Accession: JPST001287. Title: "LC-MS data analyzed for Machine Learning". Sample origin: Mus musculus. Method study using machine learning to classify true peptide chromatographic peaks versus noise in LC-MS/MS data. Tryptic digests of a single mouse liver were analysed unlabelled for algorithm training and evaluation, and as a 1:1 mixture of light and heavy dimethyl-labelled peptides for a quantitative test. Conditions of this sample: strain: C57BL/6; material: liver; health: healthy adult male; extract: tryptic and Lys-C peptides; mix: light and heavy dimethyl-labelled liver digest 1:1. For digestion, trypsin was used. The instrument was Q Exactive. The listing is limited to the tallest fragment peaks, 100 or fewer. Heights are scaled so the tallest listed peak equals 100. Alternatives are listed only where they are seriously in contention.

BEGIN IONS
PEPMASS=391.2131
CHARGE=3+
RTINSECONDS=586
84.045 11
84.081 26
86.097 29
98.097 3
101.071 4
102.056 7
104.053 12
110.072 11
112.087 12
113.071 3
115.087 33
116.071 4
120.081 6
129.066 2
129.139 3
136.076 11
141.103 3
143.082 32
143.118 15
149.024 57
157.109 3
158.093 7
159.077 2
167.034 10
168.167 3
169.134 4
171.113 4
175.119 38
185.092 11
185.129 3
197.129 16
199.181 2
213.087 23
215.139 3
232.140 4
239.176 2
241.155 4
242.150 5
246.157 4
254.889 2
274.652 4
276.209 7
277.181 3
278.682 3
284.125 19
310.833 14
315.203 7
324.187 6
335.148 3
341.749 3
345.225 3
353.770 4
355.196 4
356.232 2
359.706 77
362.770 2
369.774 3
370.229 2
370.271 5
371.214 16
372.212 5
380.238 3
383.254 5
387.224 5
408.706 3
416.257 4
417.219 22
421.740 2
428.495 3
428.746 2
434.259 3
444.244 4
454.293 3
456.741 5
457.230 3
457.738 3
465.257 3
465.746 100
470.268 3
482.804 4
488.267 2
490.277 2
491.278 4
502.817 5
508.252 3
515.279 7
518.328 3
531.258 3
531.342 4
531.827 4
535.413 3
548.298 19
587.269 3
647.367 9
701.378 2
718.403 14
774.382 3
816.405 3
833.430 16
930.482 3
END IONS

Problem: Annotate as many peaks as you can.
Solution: 465.746 (y8++), 359.706 (y6++), 175.119 (y1), 115.087 (a2), 143.082 (b2), 213.087 (PD internal), 417.219 (y7++), 548.298 (y4), 284.125 (PDA internal), 197.129 (VP internal), 833.430 (y7), 143.118 (AV-CO internal), 310.833 (y8+++), 718.403 (y6), 112.087 (immonium R-NH3), 185.092 (PD-CO internal), 647.367 (y5), 158.093 (y1-NH3), 515.279 (y9++), 324.187 (y5++), 456.741 (y8-H2O++), 242.150 (b3), 491.278 (y3), 169.134 (VP-CO internal), 171.113 (AV internal), 274.652 (y4++), 157.109 (y1-H2O), 408.706 (y7-NH3++), 335.148 (y2), 930.482 (y8), 457.230 (y8-NH3++), 816.405 (y7-NH3), 701.378 (y6-NH3)

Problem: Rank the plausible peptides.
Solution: AAVPDAVGK(me2)C(cam)R
Match probability: 0.90